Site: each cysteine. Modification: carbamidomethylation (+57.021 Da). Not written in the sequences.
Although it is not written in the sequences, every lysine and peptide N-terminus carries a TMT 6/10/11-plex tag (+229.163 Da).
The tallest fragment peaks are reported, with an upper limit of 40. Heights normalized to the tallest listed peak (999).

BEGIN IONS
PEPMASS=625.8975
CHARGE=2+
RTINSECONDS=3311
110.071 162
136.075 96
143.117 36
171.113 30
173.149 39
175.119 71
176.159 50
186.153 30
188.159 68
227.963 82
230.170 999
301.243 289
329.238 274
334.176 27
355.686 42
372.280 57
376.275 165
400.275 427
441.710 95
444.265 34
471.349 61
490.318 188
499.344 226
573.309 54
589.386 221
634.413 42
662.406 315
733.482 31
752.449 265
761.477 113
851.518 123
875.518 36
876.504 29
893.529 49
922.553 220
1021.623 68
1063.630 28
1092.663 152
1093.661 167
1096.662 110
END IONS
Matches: {"VAVYVNK": "confident, 99%"}
Modified residues: only the fixed ones
Theoretical neutral mass: 1249.7800 Da
Mass error: +0.4 ppm
Explained intensity: 76%
Bond coverage: 6 of 6
Precursor neutral mass: 1249.780 Da
Ion assignments: Imm-Y at 136.08 | AV-CO internal at 143.12 | AV internal at 171.11 | whole tag at 230.17 | a1 at 301.24 | b1 at 329.24 | AVY internal at 334.18 | a2 at 372.28 | y1 at 376.28 | b2 at 400.28 | a3 at 471.35 | y2 at 490.32 | b3 at 499.34 | y3 at 589.39 | a4 at 634.41 | b4 at 662.41 | a5 at 733.48 | y4 at 752.45 | b5 at 761.48 | y5 at 851.52 | b6 at 875.52 | y6 at 922.55

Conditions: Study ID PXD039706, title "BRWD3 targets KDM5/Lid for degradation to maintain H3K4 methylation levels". The sample was obtained from Drosophila melanogaster. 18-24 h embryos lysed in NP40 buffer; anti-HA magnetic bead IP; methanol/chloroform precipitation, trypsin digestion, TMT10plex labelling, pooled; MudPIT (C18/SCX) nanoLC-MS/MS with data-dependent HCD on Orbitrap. Sample conditions: material: embryos; time: 18-24 h after egg laying; extract: anti-HA immunoprecipitation; mixed conditions: BRWD3-HA IP and Oregon-R control IP, 3 replicates each. The protease here was trypsin. Instrument: Orbitrap Fusion; fragmentation: HCD.